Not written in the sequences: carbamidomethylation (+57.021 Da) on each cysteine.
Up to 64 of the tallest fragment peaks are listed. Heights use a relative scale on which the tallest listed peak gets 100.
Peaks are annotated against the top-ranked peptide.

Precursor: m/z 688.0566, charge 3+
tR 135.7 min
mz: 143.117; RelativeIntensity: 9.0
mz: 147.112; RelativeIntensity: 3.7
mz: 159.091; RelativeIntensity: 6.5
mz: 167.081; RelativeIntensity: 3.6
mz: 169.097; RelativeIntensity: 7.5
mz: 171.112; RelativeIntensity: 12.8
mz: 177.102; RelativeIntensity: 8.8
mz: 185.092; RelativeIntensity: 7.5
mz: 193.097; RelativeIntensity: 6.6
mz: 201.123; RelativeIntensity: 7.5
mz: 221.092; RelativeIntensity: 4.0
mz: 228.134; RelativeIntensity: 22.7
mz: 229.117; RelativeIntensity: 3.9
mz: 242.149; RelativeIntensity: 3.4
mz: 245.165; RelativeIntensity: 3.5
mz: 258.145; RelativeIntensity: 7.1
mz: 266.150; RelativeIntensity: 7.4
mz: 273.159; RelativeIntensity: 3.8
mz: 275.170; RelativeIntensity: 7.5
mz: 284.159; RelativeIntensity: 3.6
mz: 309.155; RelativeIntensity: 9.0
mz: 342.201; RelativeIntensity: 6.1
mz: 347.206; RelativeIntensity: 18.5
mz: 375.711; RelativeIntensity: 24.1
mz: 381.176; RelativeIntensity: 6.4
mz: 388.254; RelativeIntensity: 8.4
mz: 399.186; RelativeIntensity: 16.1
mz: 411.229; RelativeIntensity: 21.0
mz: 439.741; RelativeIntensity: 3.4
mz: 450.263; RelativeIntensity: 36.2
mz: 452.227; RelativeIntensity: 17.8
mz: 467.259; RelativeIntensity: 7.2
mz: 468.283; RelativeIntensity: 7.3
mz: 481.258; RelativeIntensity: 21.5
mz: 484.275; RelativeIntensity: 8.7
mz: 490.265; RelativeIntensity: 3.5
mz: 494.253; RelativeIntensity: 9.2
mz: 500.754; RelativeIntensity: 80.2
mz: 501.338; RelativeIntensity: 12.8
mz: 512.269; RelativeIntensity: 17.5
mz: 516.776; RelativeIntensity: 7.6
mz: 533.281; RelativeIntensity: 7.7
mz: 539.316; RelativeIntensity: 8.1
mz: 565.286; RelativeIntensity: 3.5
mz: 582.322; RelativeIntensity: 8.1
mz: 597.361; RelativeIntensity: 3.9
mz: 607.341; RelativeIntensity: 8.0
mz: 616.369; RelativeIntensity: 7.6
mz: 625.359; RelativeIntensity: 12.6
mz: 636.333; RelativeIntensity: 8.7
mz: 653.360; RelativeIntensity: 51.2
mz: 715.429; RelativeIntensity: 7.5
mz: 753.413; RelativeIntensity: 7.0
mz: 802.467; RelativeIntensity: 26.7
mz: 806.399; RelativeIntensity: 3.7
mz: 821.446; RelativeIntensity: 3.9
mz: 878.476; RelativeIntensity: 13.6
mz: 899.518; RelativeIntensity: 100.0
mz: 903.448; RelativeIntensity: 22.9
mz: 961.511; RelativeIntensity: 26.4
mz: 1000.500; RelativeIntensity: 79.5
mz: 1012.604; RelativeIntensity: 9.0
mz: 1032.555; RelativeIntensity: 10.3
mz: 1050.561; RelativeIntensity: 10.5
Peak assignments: y1 +K (147.112) | y2 +Q (275.170) | y3 +L (388.254) | y4 +L (501.338) | y5 +D (616.369) | y6 +V (715.429) | y7 +S (802.467) | y8 +P (899.518) | y8²⁺ (450.263) | y9 +L (1012.604) | b2 +AP (169.097) | b5 +VSL (468.283) | b6 +A (539.316) | b7 +N (653.360) | b9 +PA (821.446) | b10 +G (878.476) | b12 +TA (1050.561) | y2-NH3 (258.145) | y15-H2O²⁺ (753.413) | b7-NH3 (636.333) | b11-H2O (961.511) | b12-H2O (1032.555) | int. PS-H2O (167.081) | int. PS (185.092) | int. SL (201.123) | int. DL (229.117) | int. LQ (242.149) | int. PVS-H2O (266.150) | int. PVS (284.159) | int. DLL (342.201) | int. PSVD (399.186) | int. PSVDL (512.269) | int. PVSLAN (582.322) | int. PSVDLL (625.359)
Top candidate: APVSLANPAGTALPSVDLLQK
Confidence: 0.98
Other contenders: none close
PTMs: none
Theoretical neutral mass: 2061.1470 Da
Error: +0.5 ppm
Matched intensity: 52%
Backbone bonds with an ion: 15 of 20
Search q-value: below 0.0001
Protein: mRNA-decapping enzyme 1A (Dcp1a, Q91YD3)
Organism: Mus musculus
Measured neutral mass: 2061.148 Da
Stretches of unproven order: A1-P2, V3-L5, P8-A9, T11-A12

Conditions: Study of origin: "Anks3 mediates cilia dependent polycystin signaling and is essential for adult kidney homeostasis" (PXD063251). The sample was sourced from Mus musculus. Experimental condition: strain: Pkd1 flox/flox; Pax8rtTA; TetOCre; material: primary kidney cell culture; extract: anti-Anks3 immunoprecipitate, 75 kDa gel band. enzyme=trypsin. What were the spectra measured on? Q Exactive Plus.